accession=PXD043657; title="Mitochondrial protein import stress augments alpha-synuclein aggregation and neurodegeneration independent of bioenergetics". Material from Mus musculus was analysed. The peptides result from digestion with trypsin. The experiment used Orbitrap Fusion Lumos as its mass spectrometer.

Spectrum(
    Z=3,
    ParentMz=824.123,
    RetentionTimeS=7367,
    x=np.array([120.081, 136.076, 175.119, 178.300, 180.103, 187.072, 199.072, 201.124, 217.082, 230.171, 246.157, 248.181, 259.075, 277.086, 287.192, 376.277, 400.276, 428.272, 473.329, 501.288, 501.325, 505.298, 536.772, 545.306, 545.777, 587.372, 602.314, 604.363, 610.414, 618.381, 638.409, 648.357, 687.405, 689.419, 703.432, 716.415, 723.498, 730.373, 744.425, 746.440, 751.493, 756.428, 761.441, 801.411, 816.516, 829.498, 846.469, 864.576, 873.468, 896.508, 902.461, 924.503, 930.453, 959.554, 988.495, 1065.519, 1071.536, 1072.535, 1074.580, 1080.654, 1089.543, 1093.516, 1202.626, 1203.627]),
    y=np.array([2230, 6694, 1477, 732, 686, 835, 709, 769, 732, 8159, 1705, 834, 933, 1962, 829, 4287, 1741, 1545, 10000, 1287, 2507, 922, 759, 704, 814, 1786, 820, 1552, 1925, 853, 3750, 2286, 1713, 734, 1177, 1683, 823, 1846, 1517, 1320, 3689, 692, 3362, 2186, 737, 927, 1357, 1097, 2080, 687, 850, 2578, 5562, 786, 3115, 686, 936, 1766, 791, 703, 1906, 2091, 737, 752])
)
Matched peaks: 175.119 y1 | 230.171 whole tag | 246.157 y2 | 400.276 a2 | 428.272 b2 | 545.306 y5 | 610.414 a4 | 638.409 b4 | 723.498 a5 | 751.493 b5 | 846.469 y8 | 864.576 b6 | 959.554 y9 | 1074.580 y10 | 1080.654 b8
Interpretation: (tmt)-PTPIILTDQGMDLTSLAVEAR
Posterior probability: 99%
Not ruled out: none in contention
Theoretical neutral mass: 2469.3352 Da
Bond coverage: 11 of 20
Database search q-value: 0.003
Source protein: Protein bassoon (Bsn, O88737)
Species: Mus musculus